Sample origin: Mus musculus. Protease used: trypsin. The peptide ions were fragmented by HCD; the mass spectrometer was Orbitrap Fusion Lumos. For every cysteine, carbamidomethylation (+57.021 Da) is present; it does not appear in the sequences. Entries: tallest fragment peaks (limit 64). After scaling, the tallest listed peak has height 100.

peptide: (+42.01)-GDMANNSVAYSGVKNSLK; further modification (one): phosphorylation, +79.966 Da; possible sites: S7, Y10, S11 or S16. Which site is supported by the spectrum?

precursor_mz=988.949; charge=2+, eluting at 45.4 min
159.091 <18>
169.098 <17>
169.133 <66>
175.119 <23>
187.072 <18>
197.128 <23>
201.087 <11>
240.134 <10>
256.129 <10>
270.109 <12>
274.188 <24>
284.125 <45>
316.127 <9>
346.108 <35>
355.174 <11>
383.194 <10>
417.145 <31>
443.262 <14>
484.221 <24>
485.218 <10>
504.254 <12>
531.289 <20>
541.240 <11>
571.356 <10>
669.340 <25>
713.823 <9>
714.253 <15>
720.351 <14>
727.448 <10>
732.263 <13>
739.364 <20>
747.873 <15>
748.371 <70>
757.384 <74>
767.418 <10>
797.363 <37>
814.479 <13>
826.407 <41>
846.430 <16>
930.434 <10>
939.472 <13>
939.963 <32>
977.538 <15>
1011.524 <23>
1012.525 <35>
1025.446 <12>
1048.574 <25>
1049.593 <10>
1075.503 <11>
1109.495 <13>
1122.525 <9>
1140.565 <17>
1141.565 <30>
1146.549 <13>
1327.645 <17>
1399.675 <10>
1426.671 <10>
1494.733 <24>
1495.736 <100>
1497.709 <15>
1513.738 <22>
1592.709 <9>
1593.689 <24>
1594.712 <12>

It sits on S16: (+42.01)-GDMANNSVAYSGVKNS(+79.97)LK. Ion(s) y4 at 541.240 and y5 at 669.340: match for S16, no match for S11. What is seen for y4 at 541.240 and y5 at 669.340 fits S16 and does not fit Y10. The ions y5 at 669.340, b7 at 732.263 and y10 at 1146.549 fit S16 and not S7.

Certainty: firm
Identified fragments:
* 541.24 = y4
* 669.34 = y5 +K
* 1146.55 = y10
* 346.11 = b3 +(+42.01)-GDM
* 417.15 = b4 +A
* 732.26 = b7 +NNS
* 443.26 = y4-H3PO4
* 571.36 = y5-H3PO4
* 727.45 = y7-H3PO4
* 814.48 = y8-H3PO4
* 977.54 = y9-H3PO4
* 1048.57 = y10-H3PO4
* 714.25 = b7-H2O
* 187.07 = a2
* 939.96 = parent-H3PO4^2
* 316.13 = NNS internal